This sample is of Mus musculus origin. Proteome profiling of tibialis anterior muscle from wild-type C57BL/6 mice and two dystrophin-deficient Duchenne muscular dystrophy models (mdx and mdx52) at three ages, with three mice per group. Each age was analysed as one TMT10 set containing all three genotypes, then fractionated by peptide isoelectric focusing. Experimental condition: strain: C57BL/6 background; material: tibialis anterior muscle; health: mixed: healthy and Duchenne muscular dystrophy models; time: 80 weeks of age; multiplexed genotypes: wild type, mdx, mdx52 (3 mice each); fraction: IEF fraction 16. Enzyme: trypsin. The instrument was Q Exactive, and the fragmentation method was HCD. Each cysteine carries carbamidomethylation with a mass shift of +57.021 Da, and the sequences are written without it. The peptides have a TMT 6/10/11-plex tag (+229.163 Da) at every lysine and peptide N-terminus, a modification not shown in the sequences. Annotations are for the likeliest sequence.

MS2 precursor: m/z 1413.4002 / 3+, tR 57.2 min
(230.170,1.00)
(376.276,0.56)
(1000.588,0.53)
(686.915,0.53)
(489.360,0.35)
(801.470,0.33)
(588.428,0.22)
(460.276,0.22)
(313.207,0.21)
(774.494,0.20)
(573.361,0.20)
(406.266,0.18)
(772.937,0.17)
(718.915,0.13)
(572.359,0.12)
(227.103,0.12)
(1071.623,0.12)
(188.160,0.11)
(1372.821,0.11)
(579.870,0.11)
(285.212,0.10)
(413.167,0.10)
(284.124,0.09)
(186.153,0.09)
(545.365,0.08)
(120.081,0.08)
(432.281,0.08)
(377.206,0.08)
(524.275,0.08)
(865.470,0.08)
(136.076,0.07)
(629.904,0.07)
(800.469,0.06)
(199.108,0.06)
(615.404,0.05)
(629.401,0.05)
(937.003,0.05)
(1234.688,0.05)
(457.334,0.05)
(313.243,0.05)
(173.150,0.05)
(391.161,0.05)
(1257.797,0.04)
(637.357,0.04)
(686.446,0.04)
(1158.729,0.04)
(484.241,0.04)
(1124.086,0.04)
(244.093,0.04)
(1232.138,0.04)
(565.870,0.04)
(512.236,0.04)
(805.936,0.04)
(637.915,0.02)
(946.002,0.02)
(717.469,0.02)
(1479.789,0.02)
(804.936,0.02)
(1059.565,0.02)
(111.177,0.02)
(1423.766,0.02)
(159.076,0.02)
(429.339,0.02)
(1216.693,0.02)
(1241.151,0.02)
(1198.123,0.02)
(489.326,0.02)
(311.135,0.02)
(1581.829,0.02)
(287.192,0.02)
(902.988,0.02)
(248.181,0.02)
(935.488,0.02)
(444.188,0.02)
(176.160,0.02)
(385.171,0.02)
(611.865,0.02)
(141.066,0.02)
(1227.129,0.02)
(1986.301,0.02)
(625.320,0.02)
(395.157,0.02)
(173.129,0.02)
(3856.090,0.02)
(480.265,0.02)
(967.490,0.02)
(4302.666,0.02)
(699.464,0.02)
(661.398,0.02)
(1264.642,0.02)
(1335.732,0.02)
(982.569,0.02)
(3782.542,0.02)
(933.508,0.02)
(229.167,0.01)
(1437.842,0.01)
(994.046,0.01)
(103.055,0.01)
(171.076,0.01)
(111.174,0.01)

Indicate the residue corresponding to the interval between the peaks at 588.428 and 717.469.
A gap of 129.041 fits glutamate (E), residue mass 129.043.

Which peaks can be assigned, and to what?
y1 = 376.276 | y2 = 489.360 | y3 = 588.428 | y4 = 717.469 | y5 = 774.494 | y7 = 1000.588 | y8 = 1071.623 | y9 = 1234.688 | y10 = 1335.732 | y12 = 1479.789 | b1 = 377.206 | b2 = 524.275 | b3 = 637.357 | b5 = 865.470 | b6^2 = 611.865 | b7^2 = 661.398 | b8^2 = 718.915 | b10^2 = 804.936 | y4-H2O = 699.464 | y7-H2O = 982.569 | b2-CH4SO = 460.276 | b3-CH4SO = 573.361 | b4-CH4SO = 686.446 | b5-CH4SO = 801.470 | b6-CH4SO = 1158.729 | b7-CH4SO = 1257.797 | b8-CH4SO = 1372.821 | internal PEG = 284.124 | internal NEF = 391.161 | internal PEGE = 413.167 | internal PEGEV = 512.236 | internal DKV = 572.359 | internal PEGEVL = 625.320 | F immonium = 120.081 | Y immonium = 136.076 | cleaved tag = 230.170

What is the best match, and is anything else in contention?
M[Oxidation]FIIDKVDGDVCSLNEFSITGSTYAPEGEVLK [0.99]